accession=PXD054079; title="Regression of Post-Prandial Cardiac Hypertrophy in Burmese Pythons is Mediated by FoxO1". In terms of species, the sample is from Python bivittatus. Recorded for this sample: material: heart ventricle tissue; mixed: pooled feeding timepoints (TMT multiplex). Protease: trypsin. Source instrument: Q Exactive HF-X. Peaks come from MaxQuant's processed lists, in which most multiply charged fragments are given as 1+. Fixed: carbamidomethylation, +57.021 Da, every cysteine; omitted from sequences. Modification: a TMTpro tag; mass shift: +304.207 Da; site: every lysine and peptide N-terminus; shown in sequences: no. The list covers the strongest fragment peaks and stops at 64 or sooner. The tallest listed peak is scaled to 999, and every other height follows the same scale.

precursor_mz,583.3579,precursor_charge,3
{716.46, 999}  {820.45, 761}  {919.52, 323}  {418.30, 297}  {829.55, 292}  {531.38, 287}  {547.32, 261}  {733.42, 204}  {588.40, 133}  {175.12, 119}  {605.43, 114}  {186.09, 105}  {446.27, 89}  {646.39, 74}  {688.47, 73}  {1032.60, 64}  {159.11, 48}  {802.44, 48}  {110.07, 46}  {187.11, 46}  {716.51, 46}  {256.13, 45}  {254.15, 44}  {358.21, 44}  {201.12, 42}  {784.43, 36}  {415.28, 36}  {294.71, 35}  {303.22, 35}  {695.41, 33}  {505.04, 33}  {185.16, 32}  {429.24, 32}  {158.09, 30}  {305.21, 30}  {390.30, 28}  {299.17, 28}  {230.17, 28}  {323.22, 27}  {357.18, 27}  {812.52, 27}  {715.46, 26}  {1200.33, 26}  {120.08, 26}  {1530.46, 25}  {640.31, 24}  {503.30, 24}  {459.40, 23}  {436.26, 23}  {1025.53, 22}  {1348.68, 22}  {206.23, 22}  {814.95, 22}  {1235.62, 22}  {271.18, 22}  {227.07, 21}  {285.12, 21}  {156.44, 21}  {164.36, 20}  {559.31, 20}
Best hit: LIGQIVSSVTASLR
Reliability: 0.99
Other candidates: none
Molecular formula: C71[13C]7H139N19[15N]2O23
Calculated mass: 1747.0528 Da
Share of listed intensity explained: 81%
Bond coverage: 11 of 13
Source protein: Tubulin alpha chain (LOC103050012, A0A9F2RA00)
Protein's organism: Python bivittatus
Fragment matches: 158.09 y1-NH3, 159.11 internal VS-CO, 175.12 y1, 186.09 internal GQ, 187.11 internal VS, 201.12 internal VT, 271.18 y2-NH3, 299.17 internal IGQ, 305.21 tag ion, 358.21 y3-NH3, 390.30 a1, 418.30 b1, 429.24 y4-NH3, 446.27 y4, 531.38 b2, 547.32 y5, 588.40 b3, 646.39 y6, 688.47 a4, 716.46 b4, 733.42 y7, 802.44 y8-H2O, 812.52 b5-NH3, 820.45 y8, 829.55 b5, 919.52 y9, 1032.60 y10